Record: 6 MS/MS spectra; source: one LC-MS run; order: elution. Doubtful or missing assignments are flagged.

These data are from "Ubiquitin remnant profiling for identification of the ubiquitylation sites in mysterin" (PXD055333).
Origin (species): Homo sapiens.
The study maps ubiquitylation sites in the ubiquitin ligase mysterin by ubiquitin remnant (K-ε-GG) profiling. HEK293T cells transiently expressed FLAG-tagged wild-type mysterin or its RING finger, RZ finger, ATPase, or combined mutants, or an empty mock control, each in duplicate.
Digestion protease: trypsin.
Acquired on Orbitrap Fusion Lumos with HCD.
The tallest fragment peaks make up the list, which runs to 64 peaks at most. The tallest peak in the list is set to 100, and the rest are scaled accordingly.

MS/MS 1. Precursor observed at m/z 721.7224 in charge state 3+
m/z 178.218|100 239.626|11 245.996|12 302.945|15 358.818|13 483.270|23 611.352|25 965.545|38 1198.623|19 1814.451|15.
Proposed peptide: AK(+114.04)DQTKAQAAAPASVPAQAPK
Certainty: 0.30
Next best: AKDQTK(+114.04)AQAAAPASVPAQAPK (0.30)
The site of the modification is ambiguous.
Ions assigned (first sequence): 965.545 (y10) | 611.352 (y6) | 483.270 (y10^2+) | 1198.623 (b11)

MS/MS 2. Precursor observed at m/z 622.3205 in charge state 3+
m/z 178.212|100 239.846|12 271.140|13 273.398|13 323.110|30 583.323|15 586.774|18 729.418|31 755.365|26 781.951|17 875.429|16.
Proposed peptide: LK(+114.04)EENFFNPKEEVK
Certainty: 0.60
Ions assigned: 729.418 (y6) | 755.365 (y12^2+) | 875.429 (b6)

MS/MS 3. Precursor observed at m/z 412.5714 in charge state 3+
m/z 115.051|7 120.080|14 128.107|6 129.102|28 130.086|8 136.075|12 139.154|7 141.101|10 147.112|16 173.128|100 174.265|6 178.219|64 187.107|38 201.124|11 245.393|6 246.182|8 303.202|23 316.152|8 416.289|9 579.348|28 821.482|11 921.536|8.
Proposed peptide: SIDVK(+114.04)YIGVK
Certainty: 0.99
Modifications: a diglycine remnant of ubiquitin on K5; Matched intensity: 61%; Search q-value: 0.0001
Ions assigned: 173.128 (a2) | 129.102 (y1-H2O) | 579.348 (y5) | 303.202 (y3) | 147.112 (y1) | 136.075 (imm Y) | 201.124 (b2) | 821.482 (y6) | 416.289 (y4) | 246.182 (y2) | 130.086 (y1-NH3) | 316.152 (b3)

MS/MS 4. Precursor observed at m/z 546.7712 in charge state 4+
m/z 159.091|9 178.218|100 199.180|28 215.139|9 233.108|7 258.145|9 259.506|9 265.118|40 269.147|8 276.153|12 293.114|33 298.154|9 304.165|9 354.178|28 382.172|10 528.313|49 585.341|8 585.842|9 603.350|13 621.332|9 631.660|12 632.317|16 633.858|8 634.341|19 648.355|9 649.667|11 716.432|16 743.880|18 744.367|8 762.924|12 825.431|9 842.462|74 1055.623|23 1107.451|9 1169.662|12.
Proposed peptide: YEYK(+114.04)SDQWKPLNLEEK
Certainty: 0.85
Modifications: a diglycine remnant of ubiquitin on K4; Matched intensity: 36%; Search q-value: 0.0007
Ions assigned: 842.462 (y7) | 265.118 (a2) | 293.114 (b2) | 634.341 (y10-NH3^2+) | 743.880 (y12^2+) | 632.317 (y5) | 276.153 (y2) | 825.431 (y7-NH3) | 159.091 (imm W) | 258.145 (y2-H2O)

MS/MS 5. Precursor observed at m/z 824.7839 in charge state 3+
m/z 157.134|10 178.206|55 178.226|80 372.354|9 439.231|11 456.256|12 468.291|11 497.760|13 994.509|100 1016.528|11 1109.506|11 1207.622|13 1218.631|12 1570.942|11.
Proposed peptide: IAAGQAVEAIVK(+114.04)NVPEWNPVPR
Certainty: 0.60
Ions assigned: 994.509 (y8) | 497.760 (y8^2+) | 1207.622 (y10) | 456.256 (int(VK(+114.04)N)) | 468.291 (y4) | 157.134 (a2)

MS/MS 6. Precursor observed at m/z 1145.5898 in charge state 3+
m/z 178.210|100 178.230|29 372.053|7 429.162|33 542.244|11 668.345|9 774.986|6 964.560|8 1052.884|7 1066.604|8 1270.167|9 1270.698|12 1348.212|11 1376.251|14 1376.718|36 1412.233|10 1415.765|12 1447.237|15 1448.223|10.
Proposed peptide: (+42.01)-AEEGIAAGGVM(+15.99)DVNTALQEVLK(+114.04)TALIHDGLAR
Certainty: 0.60
Ions assigned: 429.162 (b4) | 1447.237 (y27^2+) | 1376.251 (y25^2+) | 542.244 (b5) | 668.345 (y6) | 1066.604 (y10)